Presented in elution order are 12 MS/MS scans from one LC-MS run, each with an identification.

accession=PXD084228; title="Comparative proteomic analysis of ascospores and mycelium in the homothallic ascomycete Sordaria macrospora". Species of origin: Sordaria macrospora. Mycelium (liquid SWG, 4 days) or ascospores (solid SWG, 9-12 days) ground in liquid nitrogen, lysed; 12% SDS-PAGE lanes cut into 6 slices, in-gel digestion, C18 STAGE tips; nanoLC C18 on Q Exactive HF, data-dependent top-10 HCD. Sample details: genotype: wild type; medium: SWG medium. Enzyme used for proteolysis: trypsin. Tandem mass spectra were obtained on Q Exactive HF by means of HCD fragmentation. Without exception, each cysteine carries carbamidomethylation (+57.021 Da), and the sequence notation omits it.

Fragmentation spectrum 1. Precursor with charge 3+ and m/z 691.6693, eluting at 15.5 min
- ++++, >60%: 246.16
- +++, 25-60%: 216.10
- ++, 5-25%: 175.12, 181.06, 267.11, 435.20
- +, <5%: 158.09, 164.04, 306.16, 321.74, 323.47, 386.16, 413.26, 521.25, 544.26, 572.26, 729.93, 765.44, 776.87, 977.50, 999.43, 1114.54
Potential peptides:
1) SQPAHEHPDVLTRPM(ox)DAR: 0.90
Modifications: oxidation on M15; Calculated monoisotopic mass: 2071.9858 Da; Mass error: +0.1 ppm; Explained intensity: 82%; Backbone bonds with an ion: 5 of 17; Order not shown by the fragments: S1-Q2, P3-H5, E6-D9, V10-D16
Peak annotations:
175.12	y1 +R
246.16	y2 +A
776.87	y13(2+)
216.10	b2 +SQ
521.25	b5 +PAH
999.43	b9
158.09	y1-NH3
267.11	int HE
306.16	int PAH
435.20	int PAHE
572.26	int PAHEH

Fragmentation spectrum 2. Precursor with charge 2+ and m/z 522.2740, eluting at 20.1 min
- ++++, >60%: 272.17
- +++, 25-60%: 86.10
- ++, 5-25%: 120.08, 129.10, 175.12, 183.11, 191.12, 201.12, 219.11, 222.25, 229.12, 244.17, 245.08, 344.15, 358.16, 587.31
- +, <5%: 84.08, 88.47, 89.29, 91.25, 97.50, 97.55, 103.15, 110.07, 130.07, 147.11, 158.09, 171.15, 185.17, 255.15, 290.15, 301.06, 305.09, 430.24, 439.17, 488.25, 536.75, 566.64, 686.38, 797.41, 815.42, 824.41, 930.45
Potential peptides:
1) IDEVVTDPR: 0.99
Modifications: none; Calculated monoisotopic mass: 1042.5295 Da; Mass error: +3.8 ppm; Explained intensity: 71%; Backbone bonds with an ion: 7 of 8; Order not shown by the fragments: T6-D7
Peak annotations:
175.12	y1 +R
272.17	y2 +P
488.25	y4 +TD
587.31	y5 +V
686.38	y6 +V
815.42	y7 +E
930.45	y8 +D
229.12	b2 +ID
358.16	b3 +E
158.09	y1-NH3
255.15	y2-NH3
797.41	y7-H2O
201.12	a2
245.08	int DE
344.15	int DEV
86.10	L/I immonium

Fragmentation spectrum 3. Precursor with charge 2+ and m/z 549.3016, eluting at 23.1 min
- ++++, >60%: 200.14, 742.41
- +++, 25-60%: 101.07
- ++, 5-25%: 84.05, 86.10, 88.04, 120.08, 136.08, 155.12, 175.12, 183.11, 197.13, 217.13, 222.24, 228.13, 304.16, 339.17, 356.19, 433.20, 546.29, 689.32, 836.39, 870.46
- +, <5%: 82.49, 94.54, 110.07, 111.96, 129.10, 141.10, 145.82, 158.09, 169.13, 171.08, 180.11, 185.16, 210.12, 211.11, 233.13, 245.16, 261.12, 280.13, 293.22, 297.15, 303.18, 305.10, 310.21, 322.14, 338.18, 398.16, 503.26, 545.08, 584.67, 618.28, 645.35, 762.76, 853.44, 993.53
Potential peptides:
1) NLQPVIEER: 0.99
Modifications: none; Calculated monoisotopic mass: 1096.5877 Da; Mass error: +0.9 ppm; Explained intensity: 72%; Backbone bonds with an ion: 7 of 8; Order not shown by the fragments: N1-L2
Peak annotations:
175.12	y1 +R
304.16	y2 +E
433.20	y3 +E
546.29	y4 +I
645.35	y5 +V
742.41	y6 +P
870.46	y7 +Q
228.13	b2 +NL
356.19	b3 +Q
158.09	y1-NH3
853.44	y7-NH3
210.12	b2-H2O
211.11	b2-NH3
338.18	b3-H2O
339.17	b3-NH3
200.14	a2
169.13	int PV-CO
197.13	int PV
310.21	int PVI
84.05	E-H2O immonium
86.10	L/I immonium
101.07	Q immonium

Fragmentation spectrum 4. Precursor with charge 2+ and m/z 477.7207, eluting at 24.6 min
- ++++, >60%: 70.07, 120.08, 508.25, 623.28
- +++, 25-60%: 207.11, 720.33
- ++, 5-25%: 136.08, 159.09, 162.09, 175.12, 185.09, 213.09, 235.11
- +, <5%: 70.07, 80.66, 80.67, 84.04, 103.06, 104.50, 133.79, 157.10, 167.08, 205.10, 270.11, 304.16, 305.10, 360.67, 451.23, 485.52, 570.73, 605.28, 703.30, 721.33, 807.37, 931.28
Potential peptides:
1) FSPDGFER: 0.99
Modifications: none; Calculated monoisotopic mass: 953.4243 Da; Mass error: +2.7 ppm; Explained intensity: 86%; Backbone bonds with an ion: 7 of 7; Order not shown by the fragments: none
Peak annotations:
175.12	y1 +R
304.16	y2 +E
451.23	y3 +F
508.25	y4 +G
623.28	y5 +D
720.33	y6 +P
360.67	y6(2+)
807.37	y7 +S
235.11	b2 +FS
703.30	y6-NH3
207.11	a2
157.10	int SP-CO
167.08	int SP-H2O
185.09	int SP
205.10	int GF
213.09	int PD
270.11	int PDG
70.07	P immonium
84.04	E-H2O immonium
120.08	F immonium

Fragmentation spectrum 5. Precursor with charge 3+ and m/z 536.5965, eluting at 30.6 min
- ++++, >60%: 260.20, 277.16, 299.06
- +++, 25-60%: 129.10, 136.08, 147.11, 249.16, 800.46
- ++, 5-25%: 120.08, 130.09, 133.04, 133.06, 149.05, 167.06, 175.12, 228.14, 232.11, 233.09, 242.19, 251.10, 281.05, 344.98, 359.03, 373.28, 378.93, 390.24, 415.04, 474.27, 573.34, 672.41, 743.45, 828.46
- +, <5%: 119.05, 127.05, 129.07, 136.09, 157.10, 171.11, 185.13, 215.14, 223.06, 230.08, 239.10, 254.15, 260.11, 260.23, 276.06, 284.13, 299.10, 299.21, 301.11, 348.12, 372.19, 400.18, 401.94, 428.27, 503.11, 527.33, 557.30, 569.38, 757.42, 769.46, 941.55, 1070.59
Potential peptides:
1) YDCVELASLHSVSK: 0.90
Modifications: only the fixed ones; Calculated monoisotopic mass: 1606.7661 Da; Mass error: +1.0 ppm; Explained intensity: 21%; Backbone bonds with an ion: 6 of 13; Order not shown by the fragments: Y1-V4, S8-L9, H10-S13
Peak annotations:
147.11	y1 +K
557.30	y5
757.42	y7 +SL
828.46	y8 +A
941.55	y9 +L
1070.59	y10 +E
129.10	y1-H2O
130.09	y1-NH3
251.10	a2
133.04	C(cam) immonium
136.08	Y immonium

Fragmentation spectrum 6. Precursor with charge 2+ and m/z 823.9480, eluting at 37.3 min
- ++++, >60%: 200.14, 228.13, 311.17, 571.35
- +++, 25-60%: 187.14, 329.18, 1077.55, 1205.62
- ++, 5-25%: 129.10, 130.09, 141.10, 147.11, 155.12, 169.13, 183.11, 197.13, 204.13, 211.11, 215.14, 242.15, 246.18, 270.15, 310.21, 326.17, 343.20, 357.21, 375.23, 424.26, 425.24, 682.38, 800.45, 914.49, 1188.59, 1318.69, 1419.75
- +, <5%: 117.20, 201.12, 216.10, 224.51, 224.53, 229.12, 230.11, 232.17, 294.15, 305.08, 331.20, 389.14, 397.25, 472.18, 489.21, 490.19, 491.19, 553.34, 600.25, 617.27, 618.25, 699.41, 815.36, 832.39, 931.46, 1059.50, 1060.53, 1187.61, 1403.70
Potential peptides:
1) NITIQYNTQPVEVK: 0.99
Modifications: none; Calculated monoisotopic mass: 1645.8675 Da; Mass error: +8.4 ppm; Explained intensity: 87%; Backbone bonds with an ion: 11 of 13; Order not shown by the fragments: N1-I2, P10-V11
Peak annotations:
147.11	y1 +K
246.18	y2 +V
375.23	y3 +E
571.35	y5 +PV
699.41	y6 +Q
800.45	y7 +T
914.49	y8 +N
1077.55	y9 +Y
1205.62	y10 +Q
1318.69	y11 +I
1419.75	y12 +T
228.13	b2 +NI
329.18	b3 +T
129.10	y1-H2O
130.09	y1-NH3
357.21	y3-H2O
553.34	y5-H2O
682.38	y6-NH3
1060.53	y9-NH3
1187.61	y10-H2O
1188.59	y10-NH3
211.11	b2-NH3
311.17	b3-H2O
424.26	b4-H2O
425.24	b4-NH3
931.46	b8-NH3
200.14	a2
169.13	int PV-CO
187.14	int IT-CO
197.13	int PV
201.12	int VE-CO
215.14	int IT
216.10	int NT
229.12	int VE
230.11	int TQ
242.15	int IQ
326.17	int PVE
343.20	int TIQ

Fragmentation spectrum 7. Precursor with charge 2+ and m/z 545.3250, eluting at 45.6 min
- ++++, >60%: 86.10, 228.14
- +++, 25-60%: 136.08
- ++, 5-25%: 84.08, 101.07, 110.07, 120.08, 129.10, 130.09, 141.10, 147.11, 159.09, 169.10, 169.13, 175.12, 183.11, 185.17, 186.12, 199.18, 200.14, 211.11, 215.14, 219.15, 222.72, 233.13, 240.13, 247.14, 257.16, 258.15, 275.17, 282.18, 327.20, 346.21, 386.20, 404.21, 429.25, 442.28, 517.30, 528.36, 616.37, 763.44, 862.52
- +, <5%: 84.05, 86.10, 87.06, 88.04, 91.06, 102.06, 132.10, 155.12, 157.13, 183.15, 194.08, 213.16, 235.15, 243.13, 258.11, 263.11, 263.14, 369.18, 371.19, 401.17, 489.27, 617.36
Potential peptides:
1) LNVFVLEQK: 0.90
Modifications: none; Calculated monoisotopic mass: 1088.6230 Da; Mass error: +11.4 ppm; Explained intensity: 69%; Backbone bonds with an ion: 7 of 8; Order not shown by the fragments: L1-N2
Peak annotations:
147.11	y1 +K
275.17	y2 +Q
404.21	y3 +E
517.30	y4 +L
616.37	y5 +V
763.44	y6 +F
862.52	y7 +V
228.14	b2 +LN
327.20	b3 +V
129.10	y1-H2O
130.09	y1-NH3
257.16	y2-H2O
258.15	y2-NH3
386.20	y3-H2O
211.11	b2-NH3
200.14	a2
185.17	int VL-CO
213.16	int VL
215.14	int LE-CO
219.15	int VF-CO
243.13	int LE
247.14	int VF
346.21	int VFV
371.19	int LEQ
489.27	int FVLE
84.05	E-H2O immonium
84.08	K-NH3 immonium
86.10	L/I immonium
87.06	N immonium
101.07	Q immonium
102.06	E immonium
120.08	F immonium

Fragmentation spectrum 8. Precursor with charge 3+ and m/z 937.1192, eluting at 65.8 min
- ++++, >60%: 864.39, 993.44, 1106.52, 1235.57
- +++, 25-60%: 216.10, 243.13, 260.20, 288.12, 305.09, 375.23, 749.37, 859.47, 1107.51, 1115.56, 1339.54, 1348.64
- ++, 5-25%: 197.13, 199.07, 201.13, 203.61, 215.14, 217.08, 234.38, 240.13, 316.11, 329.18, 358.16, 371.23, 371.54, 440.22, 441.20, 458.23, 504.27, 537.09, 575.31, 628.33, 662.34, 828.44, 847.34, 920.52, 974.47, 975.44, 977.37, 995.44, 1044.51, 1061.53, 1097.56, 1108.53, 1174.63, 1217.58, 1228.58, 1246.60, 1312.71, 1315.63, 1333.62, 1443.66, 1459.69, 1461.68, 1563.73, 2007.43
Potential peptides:
1) EKIEQSLSEAMSQLEIEDSSAEDLK: 0.99
Modifications: none; Calculated monoisotopic mass: 2808.3223 Da; Mass error: +4.8 ppm; Explained intensity: 78%; Backbone bonds with an ion: 18 of 24; Order not shown by the fragments: E1-I3, E4-Q5, S6-L7, S8-E9, L24-K25
Peak annotations:
260.20	y2 +LK
375.23	y3 +D
504.27	y4 +E
575.31	y5 +A
662.34	y6 +S
749.37	y7 +S
864.39	y8 +D
993.44	y9 +E
1106.52	y10 +I
1235.57	y11 +E
1348.64	y12 +L
1563.73	y14 +SQ
371.23	b3 +EKI
628.33	b5 +EQ
828.44	b7 +SL
1044.51	b9 +SE
1115.56	b10 +A
1246.60	b11 +M
1333.62	b12 +S
1461.68	b13 +Q
975.44	y9-H2O
1217.58	y11-H2O
1459.69	y13-NH3
240.13	b2-H2O
1097.56	b10-H2O
1228.58	b11-H2O
1315.63	b12-H2O
1443.66	b13-H2O
199.07	int SE-H2O
215.14	int IE-CO
216.10	int QS
217.08	int SE
243.13	int IE
288.12	int SEA
316.11	int AED
329.18	int QSL
358.16	int IED

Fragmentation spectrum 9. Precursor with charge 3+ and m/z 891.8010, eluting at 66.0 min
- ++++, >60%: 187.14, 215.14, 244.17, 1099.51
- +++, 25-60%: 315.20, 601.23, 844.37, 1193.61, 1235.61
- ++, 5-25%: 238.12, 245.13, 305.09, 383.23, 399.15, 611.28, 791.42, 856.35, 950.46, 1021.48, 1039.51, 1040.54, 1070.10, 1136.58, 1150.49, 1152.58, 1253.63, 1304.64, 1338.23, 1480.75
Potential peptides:
1) TLVSIGTHDLDTVQGPFTYEALAPK: 0.90
Modifications: none; Calculated monoisotopic mass: 2672.3697 Da; Mass error: +4.3 ppm; Explained intensity: 63%; Backbone bonds with an ion: 8 of 24; Order not shown by the fragments: T1-L2, V3-D11, V13-Q14, P16-T18, Y19-L22, P24-K25
Peak annotations:
244.17	y2 +PK
315.20	y3 +A
791.42	y7
1136.58	y10 +PFT
1193.61	y11 +G
215.14	b2 +TL
1152.58	b11
1253.63	b12 +T
1480.75	b14 +VQ
1304.64	y12-NH3
383.23	b4-H2O
1235.61	b12-H2O
187.14	a2
245.13	int PF

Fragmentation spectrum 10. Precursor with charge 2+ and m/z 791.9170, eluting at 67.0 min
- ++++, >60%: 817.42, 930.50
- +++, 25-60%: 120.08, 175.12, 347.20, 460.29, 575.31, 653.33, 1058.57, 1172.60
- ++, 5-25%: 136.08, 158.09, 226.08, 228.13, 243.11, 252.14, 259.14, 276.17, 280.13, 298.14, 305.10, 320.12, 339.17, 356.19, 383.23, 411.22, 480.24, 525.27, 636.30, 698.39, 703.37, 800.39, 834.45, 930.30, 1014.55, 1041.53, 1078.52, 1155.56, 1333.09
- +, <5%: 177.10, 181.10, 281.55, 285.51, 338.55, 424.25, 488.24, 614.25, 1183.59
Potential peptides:
1) (pyro)-QSVLNQLNQDLATR: 0.99
Modifications: cyclisation to pyroglutamate on the N-terminus; Calculated monoisotopic mass: 1581.8111 Da; Mass error: +5.3 ppm; Explained intensity: 72%; Backbone bonds with an ion: 11 of 13; Order not shown by the fragments: Q1-V3
Peak annotations:
175.12	y1 +R
276.17	y2 +T
347.20	y3 +A
460.29	y4 +L
575.31	y5 +D
703.37	y6 +Q
817.42	y7 +N
930.50	y8 +L
1172.60	y10 +NQ
298.14	b3 +(pyro)-QSV
411.22	b4 +L
525.27	b5 +N
653.33	b6 +Q
158.09	y1-NH3
259.14	y2-NH3
800.39	y7-NH3
1041.53	y9-NH3
280.13	b3-H2O
636.30	b6-NH3
383.23	a4
228.13	int LN
243.11	int NQ
356.19	int LNQ

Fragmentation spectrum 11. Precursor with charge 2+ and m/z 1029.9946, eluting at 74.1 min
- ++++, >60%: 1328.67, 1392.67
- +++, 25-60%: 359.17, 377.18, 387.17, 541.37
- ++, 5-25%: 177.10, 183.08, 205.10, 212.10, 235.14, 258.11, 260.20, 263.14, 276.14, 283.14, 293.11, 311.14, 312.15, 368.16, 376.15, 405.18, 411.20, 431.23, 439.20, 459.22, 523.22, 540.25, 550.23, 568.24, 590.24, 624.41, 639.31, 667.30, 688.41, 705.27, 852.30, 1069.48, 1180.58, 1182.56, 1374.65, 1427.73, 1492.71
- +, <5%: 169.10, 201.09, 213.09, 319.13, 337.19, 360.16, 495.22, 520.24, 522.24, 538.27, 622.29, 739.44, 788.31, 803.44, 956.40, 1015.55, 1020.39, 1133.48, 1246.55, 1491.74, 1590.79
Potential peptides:
1) EAGFYVPDTFEDM(ox)PALLK: 0.99
Modifications: oxidation on M13; Calculated monoisotopic mass: 2057.9656 Da; Mass error: +4.4 ppm; Explained intensity: 67%; Backbone bonds with an ion: 10 of 17; Order not shown by the fragments: E1-A2, P7-D8, T9-E11, P14-L16, L17-K18
Peak annotations:
260.20	y2 +LK
541.37	y5 +PAL
688.41	y6 +M(ox)
803.44	y7 +D
1180.58	y10 +TFE
1392.67	y12 +PD
1491.74	y13 +V
201.09	b2 +EA
258.11	b3 +G
405.18	b4 +F
568.24	b5 +Y
667.30	b6 +V
624.41	y6-CH4SO
739.44	y7-CH4SO
1015.55	y9-CH4SO
639.31	y11-H2O(2+)
1328.67	y12-CH4SO
1374.65	y12-H2O
183.08	b2-H2O
387.17	b4-H2O
550.23	b5-H2O
377.18	a4
540.25	a5
276.14	int AGF
312.15	int VPD
368.16	int GFY
439.20	int AGFY
590.24	int PDTFE
705.27	int PDTFED

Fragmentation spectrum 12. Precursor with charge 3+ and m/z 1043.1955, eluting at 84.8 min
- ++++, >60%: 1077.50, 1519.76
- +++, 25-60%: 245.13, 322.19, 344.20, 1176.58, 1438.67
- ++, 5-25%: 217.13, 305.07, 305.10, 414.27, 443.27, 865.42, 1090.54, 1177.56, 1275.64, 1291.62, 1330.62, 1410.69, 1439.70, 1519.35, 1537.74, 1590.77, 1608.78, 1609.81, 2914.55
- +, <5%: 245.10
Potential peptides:
1) GLDTPIHVDAASGGFVAPFVVPDLEWDFR: 0.90
Modifications: none; Calculated monoisotopic mass: 3126.5451 Da; Mass error: +6.3 ppm; Explained intensity: 78%; Backbone bonds with an ion: 11 of 28; Order not shown by the fragments: G1-A11, P18-F19, P22-D23, L24-D27, F28-R29
Peak annotations:
322.19	y2 +FR
865.42	y6
1077.50	y8 +PD
1176.58	y9 +V
1275.64	y10 +V
1519.76	y12 +PF
1590.77	y13 +A
1090.54	b11
1177.56	b12 +S
1291.62	b14 +GG
1438.67	b15 +F
1537.74	b16 +V
1608.78	b17 +A
1410.69	a15
217.13	int PF-CO
245.13	int PF